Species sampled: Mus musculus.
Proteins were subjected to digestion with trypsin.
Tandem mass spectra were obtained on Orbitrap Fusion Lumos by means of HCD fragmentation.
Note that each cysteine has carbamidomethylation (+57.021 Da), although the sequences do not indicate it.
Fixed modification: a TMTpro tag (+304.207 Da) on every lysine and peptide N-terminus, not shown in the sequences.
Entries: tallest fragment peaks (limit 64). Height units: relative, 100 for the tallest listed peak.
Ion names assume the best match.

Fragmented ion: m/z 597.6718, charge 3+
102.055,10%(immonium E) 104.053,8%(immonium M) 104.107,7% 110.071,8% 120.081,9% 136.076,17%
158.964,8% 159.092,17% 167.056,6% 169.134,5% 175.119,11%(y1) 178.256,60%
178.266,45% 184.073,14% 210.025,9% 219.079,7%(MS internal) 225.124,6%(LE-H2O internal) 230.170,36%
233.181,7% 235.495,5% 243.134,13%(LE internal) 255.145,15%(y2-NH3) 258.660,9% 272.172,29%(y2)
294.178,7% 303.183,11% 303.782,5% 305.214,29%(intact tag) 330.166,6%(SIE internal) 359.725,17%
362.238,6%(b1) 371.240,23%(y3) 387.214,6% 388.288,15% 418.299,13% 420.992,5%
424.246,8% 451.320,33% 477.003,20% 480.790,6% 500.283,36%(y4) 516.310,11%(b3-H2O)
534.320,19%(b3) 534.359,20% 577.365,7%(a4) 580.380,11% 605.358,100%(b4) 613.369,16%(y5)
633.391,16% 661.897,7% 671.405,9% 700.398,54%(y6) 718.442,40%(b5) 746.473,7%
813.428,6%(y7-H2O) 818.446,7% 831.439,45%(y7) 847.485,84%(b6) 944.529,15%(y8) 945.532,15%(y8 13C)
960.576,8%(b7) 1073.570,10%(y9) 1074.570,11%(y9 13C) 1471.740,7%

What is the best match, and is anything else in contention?
GATALELMSIEVPR
Chance of being right: 0.99

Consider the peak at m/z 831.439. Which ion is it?
The peak at m/z 831.439 is y7: the last 7 residues (MSIEVPR), charge 1+.